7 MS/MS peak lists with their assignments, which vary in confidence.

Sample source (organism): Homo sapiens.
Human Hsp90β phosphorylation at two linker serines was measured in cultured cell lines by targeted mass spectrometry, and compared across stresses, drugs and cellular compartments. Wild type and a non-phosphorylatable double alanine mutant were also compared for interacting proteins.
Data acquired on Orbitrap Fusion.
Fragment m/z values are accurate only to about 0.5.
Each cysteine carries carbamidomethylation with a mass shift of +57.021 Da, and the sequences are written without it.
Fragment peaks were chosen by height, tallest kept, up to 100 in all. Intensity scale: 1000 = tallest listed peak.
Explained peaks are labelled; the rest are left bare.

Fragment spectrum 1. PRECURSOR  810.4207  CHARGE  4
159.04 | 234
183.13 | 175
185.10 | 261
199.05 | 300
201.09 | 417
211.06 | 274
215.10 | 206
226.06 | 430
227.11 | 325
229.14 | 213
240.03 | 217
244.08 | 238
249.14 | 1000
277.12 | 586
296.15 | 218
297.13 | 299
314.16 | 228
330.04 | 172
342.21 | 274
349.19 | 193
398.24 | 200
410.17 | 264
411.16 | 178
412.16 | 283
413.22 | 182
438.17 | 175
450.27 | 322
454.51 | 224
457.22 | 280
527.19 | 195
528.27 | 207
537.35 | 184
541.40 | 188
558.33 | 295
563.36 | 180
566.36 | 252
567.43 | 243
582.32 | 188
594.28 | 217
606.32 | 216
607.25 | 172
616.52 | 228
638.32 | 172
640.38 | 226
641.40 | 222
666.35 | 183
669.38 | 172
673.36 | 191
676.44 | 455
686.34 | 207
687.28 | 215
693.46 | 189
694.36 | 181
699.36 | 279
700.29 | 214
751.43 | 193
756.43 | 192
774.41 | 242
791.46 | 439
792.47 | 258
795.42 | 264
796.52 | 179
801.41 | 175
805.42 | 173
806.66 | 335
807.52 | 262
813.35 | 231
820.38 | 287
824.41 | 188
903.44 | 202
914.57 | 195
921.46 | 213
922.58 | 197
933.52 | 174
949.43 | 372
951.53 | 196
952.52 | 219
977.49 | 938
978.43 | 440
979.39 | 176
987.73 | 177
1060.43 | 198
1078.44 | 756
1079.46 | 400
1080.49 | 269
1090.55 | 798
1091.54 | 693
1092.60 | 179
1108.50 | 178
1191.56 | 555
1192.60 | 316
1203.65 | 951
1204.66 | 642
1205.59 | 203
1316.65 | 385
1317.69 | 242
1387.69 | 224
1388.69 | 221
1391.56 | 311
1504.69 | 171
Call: unidentified
Observed mass: 3237.654 Da

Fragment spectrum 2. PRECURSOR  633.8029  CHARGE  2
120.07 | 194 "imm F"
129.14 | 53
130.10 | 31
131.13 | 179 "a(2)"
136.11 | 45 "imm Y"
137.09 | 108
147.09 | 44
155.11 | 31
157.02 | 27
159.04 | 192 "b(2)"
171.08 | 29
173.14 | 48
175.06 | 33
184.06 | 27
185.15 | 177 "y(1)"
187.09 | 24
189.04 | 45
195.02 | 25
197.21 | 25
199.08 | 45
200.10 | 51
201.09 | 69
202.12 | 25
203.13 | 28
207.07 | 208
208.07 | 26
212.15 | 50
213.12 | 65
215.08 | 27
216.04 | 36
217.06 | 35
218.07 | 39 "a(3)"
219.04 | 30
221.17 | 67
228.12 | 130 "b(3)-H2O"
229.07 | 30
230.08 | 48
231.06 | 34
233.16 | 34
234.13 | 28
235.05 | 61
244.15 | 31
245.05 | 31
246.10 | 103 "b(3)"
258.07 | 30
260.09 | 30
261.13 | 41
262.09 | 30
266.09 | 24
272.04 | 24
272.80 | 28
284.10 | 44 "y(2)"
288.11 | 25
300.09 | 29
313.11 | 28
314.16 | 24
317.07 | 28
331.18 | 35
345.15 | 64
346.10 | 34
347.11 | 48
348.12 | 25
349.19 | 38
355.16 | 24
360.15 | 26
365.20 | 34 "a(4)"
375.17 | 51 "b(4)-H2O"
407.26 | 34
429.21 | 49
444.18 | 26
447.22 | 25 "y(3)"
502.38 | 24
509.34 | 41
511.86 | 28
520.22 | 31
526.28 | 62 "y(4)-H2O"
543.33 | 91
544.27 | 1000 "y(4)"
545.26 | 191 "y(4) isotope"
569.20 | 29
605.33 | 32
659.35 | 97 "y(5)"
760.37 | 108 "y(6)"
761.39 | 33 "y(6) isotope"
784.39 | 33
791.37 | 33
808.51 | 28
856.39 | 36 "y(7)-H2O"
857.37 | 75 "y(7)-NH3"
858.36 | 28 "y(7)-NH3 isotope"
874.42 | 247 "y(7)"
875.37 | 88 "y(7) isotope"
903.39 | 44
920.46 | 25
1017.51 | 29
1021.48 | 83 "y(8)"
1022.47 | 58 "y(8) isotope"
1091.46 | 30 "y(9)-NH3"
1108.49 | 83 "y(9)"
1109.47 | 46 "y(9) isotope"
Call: SASFNTDPYVR[Label:13C(6)15N(4)] (very high)
Matched intensity: 55%
Observed mass: 1265.591 Da

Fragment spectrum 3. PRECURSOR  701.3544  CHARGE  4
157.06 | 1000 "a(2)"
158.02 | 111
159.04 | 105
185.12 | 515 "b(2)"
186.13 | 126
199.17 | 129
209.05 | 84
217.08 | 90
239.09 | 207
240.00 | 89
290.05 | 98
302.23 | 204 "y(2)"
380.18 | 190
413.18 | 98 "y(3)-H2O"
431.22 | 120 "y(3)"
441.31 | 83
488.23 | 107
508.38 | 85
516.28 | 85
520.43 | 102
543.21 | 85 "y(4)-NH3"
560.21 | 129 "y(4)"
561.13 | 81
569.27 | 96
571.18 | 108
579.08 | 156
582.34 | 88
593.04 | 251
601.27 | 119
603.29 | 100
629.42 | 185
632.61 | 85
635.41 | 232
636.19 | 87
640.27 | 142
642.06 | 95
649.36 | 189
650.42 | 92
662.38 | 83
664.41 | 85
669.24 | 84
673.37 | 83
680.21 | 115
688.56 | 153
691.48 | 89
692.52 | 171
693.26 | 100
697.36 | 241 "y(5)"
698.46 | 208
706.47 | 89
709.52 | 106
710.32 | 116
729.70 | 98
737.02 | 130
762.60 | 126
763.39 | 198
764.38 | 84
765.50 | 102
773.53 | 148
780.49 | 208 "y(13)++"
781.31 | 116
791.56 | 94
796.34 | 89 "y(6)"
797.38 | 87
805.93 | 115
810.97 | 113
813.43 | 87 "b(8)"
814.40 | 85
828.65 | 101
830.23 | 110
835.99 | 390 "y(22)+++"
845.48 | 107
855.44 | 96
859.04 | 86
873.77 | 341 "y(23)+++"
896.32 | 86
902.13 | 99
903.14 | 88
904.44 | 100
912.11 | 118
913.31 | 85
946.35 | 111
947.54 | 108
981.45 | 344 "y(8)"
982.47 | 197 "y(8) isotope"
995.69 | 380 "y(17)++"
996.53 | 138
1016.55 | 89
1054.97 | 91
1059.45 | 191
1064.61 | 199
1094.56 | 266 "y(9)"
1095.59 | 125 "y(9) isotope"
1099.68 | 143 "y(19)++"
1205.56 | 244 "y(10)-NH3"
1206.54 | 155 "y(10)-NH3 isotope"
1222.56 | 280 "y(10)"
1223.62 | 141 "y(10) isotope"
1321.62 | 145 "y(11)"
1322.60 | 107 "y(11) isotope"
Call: ALLGSYAHSVEDTHVQIGQVHEEFK[Label:13C(6)15N(2)] (very high)
Matched intensity: 41%
Observed mass: 2801.388 Da

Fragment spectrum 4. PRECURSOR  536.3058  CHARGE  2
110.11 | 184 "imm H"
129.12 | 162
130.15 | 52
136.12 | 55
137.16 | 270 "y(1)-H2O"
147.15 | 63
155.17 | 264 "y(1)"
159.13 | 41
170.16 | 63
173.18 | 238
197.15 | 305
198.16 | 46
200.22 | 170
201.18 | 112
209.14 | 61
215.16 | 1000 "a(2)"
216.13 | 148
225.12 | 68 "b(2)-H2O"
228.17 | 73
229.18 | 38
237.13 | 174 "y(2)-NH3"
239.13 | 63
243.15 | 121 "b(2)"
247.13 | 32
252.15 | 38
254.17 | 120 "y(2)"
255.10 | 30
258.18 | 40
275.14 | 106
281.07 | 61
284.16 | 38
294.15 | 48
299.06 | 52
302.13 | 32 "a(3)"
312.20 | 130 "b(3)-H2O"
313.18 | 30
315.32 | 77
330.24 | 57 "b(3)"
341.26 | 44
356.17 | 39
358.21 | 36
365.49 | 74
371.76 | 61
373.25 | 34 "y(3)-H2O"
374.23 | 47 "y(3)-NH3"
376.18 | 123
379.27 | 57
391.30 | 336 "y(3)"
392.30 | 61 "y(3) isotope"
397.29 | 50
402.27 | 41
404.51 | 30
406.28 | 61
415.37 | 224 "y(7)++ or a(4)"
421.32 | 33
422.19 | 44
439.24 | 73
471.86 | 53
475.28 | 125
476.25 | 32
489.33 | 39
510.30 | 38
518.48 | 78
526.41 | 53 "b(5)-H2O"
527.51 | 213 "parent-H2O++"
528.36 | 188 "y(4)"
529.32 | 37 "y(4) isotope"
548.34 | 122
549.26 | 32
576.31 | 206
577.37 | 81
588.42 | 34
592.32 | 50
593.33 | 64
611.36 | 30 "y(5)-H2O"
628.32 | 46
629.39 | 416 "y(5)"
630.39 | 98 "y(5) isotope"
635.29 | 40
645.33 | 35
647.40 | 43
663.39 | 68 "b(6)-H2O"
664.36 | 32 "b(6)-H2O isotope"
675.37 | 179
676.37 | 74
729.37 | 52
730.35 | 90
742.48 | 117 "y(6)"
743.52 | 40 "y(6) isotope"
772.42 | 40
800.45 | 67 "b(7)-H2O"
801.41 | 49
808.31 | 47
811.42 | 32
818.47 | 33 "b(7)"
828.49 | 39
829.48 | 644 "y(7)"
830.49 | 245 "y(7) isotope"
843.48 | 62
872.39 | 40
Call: EISITHHVK[Label:13C(6)15N(2)] (very high)
Matched intensity: 53%
Observed mass: 1070.597 Da

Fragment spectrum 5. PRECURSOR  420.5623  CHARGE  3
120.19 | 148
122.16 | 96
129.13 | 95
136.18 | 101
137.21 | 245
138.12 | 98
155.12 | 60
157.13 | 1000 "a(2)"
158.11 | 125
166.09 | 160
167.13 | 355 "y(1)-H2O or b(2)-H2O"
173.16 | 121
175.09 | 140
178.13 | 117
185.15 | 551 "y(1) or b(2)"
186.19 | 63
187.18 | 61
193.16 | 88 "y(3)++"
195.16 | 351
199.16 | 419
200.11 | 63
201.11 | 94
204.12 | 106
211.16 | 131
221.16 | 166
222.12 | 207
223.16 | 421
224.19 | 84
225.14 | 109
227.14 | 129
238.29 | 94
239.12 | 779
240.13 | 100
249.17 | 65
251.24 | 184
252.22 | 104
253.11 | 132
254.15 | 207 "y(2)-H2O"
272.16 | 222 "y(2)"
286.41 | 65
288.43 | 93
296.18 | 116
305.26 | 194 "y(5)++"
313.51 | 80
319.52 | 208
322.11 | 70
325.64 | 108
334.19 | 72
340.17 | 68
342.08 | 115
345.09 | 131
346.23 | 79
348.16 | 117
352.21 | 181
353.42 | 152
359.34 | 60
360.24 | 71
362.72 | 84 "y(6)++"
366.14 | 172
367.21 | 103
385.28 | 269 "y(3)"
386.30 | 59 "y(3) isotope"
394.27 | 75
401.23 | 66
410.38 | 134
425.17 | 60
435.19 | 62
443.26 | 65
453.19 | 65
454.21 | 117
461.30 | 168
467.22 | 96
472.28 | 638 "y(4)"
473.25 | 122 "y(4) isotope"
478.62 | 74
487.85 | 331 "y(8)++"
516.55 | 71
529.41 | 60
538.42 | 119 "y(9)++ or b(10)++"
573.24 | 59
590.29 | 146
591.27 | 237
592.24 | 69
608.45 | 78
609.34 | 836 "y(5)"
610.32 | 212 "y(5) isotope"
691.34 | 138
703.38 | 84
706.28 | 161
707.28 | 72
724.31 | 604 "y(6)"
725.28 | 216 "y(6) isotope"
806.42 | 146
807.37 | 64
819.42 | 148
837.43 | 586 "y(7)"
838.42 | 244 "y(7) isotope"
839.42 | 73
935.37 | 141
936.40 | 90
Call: ALTHIDHSLSR[Label:13C(6)15N(4)] (very high)
Matched intensity: 40%
Observed mass: 1258.665 Da

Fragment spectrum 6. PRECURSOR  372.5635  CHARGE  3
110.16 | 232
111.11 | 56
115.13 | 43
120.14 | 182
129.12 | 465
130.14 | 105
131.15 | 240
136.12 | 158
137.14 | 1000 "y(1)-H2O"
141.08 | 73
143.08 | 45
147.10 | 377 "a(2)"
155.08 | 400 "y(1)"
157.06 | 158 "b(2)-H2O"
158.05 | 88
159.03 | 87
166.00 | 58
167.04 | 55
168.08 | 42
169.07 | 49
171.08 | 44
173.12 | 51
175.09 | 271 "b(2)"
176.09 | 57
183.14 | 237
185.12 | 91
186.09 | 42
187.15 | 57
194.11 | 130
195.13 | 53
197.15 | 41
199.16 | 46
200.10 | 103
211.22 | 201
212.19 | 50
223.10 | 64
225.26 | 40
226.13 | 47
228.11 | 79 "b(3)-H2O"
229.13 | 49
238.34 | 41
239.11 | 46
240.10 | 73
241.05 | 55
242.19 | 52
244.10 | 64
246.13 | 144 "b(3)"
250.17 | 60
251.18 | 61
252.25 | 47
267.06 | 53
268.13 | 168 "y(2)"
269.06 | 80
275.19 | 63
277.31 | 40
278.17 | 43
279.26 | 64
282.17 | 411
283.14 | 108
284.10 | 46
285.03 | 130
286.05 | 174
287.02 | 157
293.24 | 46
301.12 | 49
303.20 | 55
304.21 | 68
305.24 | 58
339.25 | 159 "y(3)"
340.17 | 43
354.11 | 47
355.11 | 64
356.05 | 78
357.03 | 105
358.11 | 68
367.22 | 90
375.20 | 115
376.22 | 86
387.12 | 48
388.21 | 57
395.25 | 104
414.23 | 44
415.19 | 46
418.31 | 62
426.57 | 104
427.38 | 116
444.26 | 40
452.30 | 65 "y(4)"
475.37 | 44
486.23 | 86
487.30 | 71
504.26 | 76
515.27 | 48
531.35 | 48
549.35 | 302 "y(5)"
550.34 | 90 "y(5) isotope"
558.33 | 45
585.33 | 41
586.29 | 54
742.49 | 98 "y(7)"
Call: SSAQGK[Label:13C(6)15N(2)]PLALK[Label:13C(6)15N(2)] (very high)
Matched intensity: 31%
Observed mass: 1114.669 Da

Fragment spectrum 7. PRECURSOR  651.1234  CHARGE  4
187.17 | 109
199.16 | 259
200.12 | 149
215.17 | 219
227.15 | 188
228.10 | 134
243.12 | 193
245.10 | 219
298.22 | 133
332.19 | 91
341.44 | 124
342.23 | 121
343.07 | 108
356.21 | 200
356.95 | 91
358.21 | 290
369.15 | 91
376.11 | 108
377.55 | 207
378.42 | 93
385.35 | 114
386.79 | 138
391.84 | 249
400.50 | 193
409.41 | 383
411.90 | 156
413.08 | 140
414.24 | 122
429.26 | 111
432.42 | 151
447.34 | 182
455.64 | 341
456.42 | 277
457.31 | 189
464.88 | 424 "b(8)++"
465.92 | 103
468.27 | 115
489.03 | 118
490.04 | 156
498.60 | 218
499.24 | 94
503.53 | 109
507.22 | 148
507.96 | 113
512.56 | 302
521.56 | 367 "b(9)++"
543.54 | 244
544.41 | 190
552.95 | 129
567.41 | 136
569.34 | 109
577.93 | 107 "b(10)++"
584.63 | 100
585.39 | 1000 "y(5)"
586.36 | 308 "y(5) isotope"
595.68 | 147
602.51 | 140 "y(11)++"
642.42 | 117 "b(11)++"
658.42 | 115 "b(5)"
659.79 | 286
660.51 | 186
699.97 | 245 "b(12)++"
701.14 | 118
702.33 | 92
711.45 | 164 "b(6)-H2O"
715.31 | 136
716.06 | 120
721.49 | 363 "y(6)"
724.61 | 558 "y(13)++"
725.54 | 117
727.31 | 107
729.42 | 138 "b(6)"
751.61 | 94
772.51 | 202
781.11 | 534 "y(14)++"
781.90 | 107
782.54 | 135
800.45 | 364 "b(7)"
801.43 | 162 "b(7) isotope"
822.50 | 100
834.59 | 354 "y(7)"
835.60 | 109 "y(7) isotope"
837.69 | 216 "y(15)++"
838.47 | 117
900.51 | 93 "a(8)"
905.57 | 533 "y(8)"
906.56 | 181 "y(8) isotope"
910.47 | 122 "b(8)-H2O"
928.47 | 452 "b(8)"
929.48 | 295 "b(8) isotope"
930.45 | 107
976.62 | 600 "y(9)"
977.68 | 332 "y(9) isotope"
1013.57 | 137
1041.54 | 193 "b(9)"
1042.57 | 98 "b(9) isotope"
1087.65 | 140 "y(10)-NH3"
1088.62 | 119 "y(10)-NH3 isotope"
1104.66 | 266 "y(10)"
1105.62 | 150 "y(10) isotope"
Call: EK[Label:13C(6)15N(2)]R[Label:13C(6)15N(4)]PEAAQLLEDVQAALK[Label:13C(6)15N(2)]PFSVK[Label:13C(6)15N(2)] (very high)
Matched intensity: 47%
Observed mass: 2600.464 Da